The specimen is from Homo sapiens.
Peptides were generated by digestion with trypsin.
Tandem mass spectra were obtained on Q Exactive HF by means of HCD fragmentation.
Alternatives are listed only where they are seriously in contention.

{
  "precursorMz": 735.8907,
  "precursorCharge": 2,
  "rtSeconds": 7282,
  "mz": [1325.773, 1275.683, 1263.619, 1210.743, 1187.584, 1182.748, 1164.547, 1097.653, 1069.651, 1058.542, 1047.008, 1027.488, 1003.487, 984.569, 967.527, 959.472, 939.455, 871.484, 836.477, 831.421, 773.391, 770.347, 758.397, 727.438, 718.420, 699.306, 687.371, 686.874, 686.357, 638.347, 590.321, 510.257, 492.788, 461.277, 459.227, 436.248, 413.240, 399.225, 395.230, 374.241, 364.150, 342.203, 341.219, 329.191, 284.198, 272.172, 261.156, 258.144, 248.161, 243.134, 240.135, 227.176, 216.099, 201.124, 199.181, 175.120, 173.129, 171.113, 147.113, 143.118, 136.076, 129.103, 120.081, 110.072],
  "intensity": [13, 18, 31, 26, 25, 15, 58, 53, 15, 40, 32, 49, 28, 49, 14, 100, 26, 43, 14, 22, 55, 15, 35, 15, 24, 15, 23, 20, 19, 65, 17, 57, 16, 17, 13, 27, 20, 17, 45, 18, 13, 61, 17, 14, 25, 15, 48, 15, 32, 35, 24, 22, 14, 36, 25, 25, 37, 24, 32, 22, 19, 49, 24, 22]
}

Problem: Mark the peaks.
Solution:
- 959.472: y8
- 342.203: int. LEV
- 773.391: y7
- 395.230: b4-18
- 1058.542: y9
- 284.198: b3
- 175.120: y1
- 1187.584: y10
- 171.113: b2
- 143.118: a2
- 413.240: b4
- 686.357: y6
- 272.172: y2
- 329.191: y3

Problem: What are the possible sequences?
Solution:
* GILEVWSTQQGPR - 99%